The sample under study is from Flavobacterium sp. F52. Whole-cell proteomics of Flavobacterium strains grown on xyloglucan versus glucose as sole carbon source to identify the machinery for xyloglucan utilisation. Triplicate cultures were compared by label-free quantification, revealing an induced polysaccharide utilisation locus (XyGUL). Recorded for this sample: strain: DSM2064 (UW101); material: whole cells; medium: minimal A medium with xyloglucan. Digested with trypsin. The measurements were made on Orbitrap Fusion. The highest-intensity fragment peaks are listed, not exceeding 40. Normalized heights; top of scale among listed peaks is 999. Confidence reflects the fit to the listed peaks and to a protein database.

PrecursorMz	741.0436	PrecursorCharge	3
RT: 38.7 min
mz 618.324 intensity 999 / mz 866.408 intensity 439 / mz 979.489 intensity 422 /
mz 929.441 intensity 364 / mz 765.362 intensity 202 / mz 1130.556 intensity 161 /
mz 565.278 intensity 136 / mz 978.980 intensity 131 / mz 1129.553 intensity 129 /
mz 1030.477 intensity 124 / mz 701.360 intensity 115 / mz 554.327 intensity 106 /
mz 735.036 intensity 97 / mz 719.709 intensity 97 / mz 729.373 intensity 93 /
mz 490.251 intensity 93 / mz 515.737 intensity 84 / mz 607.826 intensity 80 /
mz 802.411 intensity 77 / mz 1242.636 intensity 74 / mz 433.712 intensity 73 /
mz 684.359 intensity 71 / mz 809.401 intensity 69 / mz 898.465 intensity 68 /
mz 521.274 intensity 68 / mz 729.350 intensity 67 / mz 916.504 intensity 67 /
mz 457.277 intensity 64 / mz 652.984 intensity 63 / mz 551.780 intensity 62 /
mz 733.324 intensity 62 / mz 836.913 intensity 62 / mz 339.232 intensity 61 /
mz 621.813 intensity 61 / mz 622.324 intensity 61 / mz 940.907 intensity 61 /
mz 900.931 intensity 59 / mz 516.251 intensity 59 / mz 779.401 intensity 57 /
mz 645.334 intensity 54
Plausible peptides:
1) IKDGWTDVDVIITM(+15.99)PAVM(+15.99)GK: 90%
Modified residues: oxidation on M14 and oxidation on M18; Precursor mass error: -3.6 ppm; Explained intensity: 69%; Neutral mass: 2220.109 Da
Fragment annotation:
mz 618.324 intensity 999 <y6> / mz 866.408 intensity 439 <y8> / mz 979.489 intensity 422 <y9> /
mz 929.441 intensity 364 <?> / mz 765.362 intensity 202 <y7> / mz 1130.556 intensity 161 <b10 iso1> /
mz 565.278 intensity 136 <b10^2> / mz 978.980 intensity 131 <?> / mz 1129.553 intensity 129 <b10> /
mz 1030.477 intensity 124 <b9> / mz 701.360 intensity 115 <b6> / mz 554.327 intensity 106 <y6-CH4SO> /
mz 735.036 intensity 97 <precursor-H2O^3> / mz 719.709 intensity 97 <precursor-CH4SO^3> / mz 729.373 intensity 93 <?> /
mz 490.251 intensity 93 <y9^2> / mz 515.737 intensity 84 <b9^2> / mz 607.826 intensity 80 <?> /
mz 802.411 intensity 77 <b14^2> / mz 1242.636 intensity 74 <b11> / mz 433.712 intensity 73 <y8^2> /
mz 684.359 intensity 71 <?> / mz 809.401 intensity 69 <?> / mz 898.465 intensity 68 <?> /
mz 521.274 intensity 68 <y5> / mz 729.350 intensity 67 <?> / mz 916.504 intensity 67 <?> /
mz 457.277 intensity 64 <y5-CH4SO> / mz 652.984 intensity 63 <?> / mz 551.780 intensity 62 <?> /
mz 733.324 intensity 62 <?> / mz 836.913 intensity 62 <?> / mz 339.232 intensity 61 <?> /
mz 621.813 intensity 61 <b11^2> / mz 622.324 intensity 61 <?> / mz 940.907 intensity 61 <?> /
mz 900.931 intensity 59 <?> / mz 516.251 intensity 59 <?> / mz 779.401 intensity 57 <?> /
mz 645.334 intensity 54 <y12-NH3^2>